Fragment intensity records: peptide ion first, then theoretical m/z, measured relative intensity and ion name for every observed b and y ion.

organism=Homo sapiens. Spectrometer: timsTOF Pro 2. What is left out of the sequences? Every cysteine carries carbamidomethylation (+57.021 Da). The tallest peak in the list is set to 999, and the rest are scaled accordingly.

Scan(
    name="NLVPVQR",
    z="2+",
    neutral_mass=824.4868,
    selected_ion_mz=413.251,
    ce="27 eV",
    moz=np.array([228.134, 303.178, 327.203, 402.246, 499.299, 598.367]),
    rel_int=np.array([121, 274, 154, 66, 999, 467]),
    assignment=["b2+", "y2+", "b3+", "y3+", "y4+", "y5+"]
)

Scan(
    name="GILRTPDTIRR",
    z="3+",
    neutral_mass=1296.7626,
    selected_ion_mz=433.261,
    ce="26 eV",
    moz=np.array([273.180, 284.197, 331.220, 379.219, 427.740, 429.743, 440.298, 444.304, 507.794, 545.352, 562.333, 564.336, 660.379, 753.425, 757.432, 854.473]),
    rel_int=np.array([571, 165, 483, 736, 450, 999, 461, 110, 680, 307, 329, 494, 121, 362, 362, 384]),
    assignment=["y4++", "b3+", "y2+", "y6++", "b8++", "y7++", "b4+", "y3+", "y8++", "y4+", "b10++", "y9++", "y5+", "b7+", "y6+", "b8+"]
)

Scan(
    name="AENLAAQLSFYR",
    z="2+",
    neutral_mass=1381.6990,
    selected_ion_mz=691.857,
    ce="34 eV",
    moz=np.array([315.130, 338.182, 428.214, 485.251, 572.283, 685.367, 884.462, 955.500, 1068.584, 1182.627, 1311.669]),
    rel_int=np.array([999, 537, 580, 269, 763, 516, 526, 483, 118, 419, 226]),
    assignment=["b3+", "y2+", "b4+", "y3+", "y4+", "y5+", "y7+", "y8+", "y9+", "y10+", "y11+"]
)

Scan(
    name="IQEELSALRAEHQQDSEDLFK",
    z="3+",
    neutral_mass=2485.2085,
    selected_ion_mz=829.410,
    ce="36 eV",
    moz=np.array([242.150, 294.181, 326.171, 371.193, 407.265, 500.235, 522.292, 555.259, 613.319, 623.789, 688.310, 689.360, 700.351, 723.828, 738.367, 753.389, 853.394, 858.421, 874.932, 893.940, 937.456, 981.452, 993.998, 1058.519, 1097.025, 1123.040, 1170.559, 1187.069, 1240.653, 1246.570]),
    rel_int=np.array([678, 815, 138, 425, 126, 241, 517, 115, 115, 344, 276, 620, 138, 276, 919, 276, 448, 413, 230, 723, 999, 138, 368, 746, 632, 632, 551, 276, 230, 482]),
    assignment=["b2+", "y2+", "y5++", "b3+", "y3+", "b4+", "y4+", "y9++", "b5+", "y10++", "y11++", "b12++", "b6+", "y12++", "y6+", "b13++", "y7+", "y14++", "b15++", "y15++", "y16++", "y8+", "y17++", "y18++", "b19++", "y19++", "b20++", "y20++", "b11+", "y10+"]
)

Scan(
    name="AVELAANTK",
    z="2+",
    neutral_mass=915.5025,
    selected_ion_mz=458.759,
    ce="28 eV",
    moz=np.array([248.160, 300.155, 433.241, 504.278, 617.362, 746.404, 770.404]),
    rel_int=np.array([805, 112, 918, 999, 112, 560, 255]),
    assignment=["y2+", "b3+", "y4+", "y5+", "y6+", "y7+", "b8+"]
)

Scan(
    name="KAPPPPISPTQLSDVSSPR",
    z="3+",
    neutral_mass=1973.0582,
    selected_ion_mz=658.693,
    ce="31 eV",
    moz=np.array([359.204, 394.245, 446.236, 491.298, 545.304, 557.816, 593.807, 614.358, 657.874, 660.331, 701.434, 742.391, 747.363, 788.466, 860.447, 986.567, 1273.638]),
    rel_int=np.array([550, 463, 753, 999, 145, 434, 579, 883, 695, 507, 362, 565, 348, 319, 709, 333, 159]),
    assignment=["y3+", "b4+", "y4+", "b5+", "y5+", "b11++", "y11++", "b12++", "b13++", "y6+", "b7+", "y14++", "y7+", "b8+", "y8+", "b10+", "y12+"]
)

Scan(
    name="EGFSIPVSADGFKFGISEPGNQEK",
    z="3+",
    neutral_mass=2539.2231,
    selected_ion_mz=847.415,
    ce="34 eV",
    moz=np.array([421.172, 672.331, 888.406, 1003.995, 1205.580, 1335.658]),
    rel_int=np.array([450, 966, 183, 999, 433, 682]),
    assignment=["b4+", "y6+", "y8+", "y19++", "y11+", "b13+"]
)

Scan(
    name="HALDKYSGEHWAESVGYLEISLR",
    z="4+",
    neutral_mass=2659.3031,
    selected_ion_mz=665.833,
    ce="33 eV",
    moz=np.array([375.235, 437.214, 488.319, 617.362, 662.807, 730.446, 806.363, 884.408, 893.509, 950.531, 1049.599]),
    rel_int=np.array([282, 228, 956, 662, 380, 901, 999, 749, 217, 228, 239]),
    assignment=["y3+", "b4+", "y4+", "y5+", "b11++", "y6+", "b14++", "b16++", "y7+", "y8+", "y9+"]
)

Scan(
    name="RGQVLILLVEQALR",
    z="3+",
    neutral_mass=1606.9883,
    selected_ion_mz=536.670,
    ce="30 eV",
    moz=np.array([334.216, 342.188, 359.240, 441.257, 487.299, 554.341, 616.341, 667.425, 715.410, 780.509, 828.494, 893.593, 941.578, 992.661]),
    rel_int=np.array([465, 455, 860, 752, 504, 999, 613, 425, 129, 495, 821, 109, 99, 633]),
    assignment=["b6++", "b3+", "y3+", "b4+", "y4+", "b5+", "y5+", "b6+", "y6+", "b7+", "y7+", "b8+", "y8+", "b9+"]
)